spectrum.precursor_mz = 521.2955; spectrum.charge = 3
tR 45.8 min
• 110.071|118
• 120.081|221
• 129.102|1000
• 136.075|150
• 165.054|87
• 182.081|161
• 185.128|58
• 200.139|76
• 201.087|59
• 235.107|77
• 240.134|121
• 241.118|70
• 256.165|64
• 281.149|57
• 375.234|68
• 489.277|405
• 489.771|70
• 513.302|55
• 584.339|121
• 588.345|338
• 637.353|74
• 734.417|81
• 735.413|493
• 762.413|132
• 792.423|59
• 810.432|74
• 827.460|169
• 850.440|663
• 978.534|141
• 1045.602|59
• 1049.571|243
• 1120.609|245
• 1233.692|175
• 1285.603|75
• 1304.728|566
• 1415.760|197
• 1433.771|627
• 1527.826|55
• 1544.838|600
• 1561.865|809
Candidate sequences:
#1 KEALAAKDFVNLRS [99%]
Elemental formula: C69H116N20O21; Monoisotopic mass: 1560.8624 Da; Precursor error: +1.5 ppm; Source protein: Leucine-rich repeat-containing G-protein coupled receptor 4 (LGR4, Q9BXB1); Taxon: Homo sapiens; Neutral mass: 1560.865 Da; Residues the ladder does not order: L12-S14
Ion assignments: 375.23 = y3 | 489.28 = y4 | 588.35 = y5 | 735.41 = y6 | 850.44 = y7 | 978.53 = y8 | 489.77 = y8++ | 1049.57 = y9 | 1120.61 = y10 | 1233.69 = y11 | 1304.73 = y12 | 1433.77 = y13 | 513.30 = b5 | 584.34 = b6 | 827.46 = b8 | 1415.76 = y13-H2O | 240.13 = b2-H2O | 241.12 = b2-NH3 | 810.43 = b8-NH3 | 1561.87 = precursor | 185.13 = internal AL | 200.14 = internal AK | 201.09 = internal EA | 256.17 = internal ALA | 120.08 = F immonium

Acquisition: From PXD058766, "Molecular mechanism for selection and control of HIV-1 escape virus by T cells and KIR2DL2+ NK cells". Organisms in this study: Homo sapiens and Human immunodeficiency virus 1. Enzyme field: none; sample not digested. Acquisition was done on Q Exactive HF.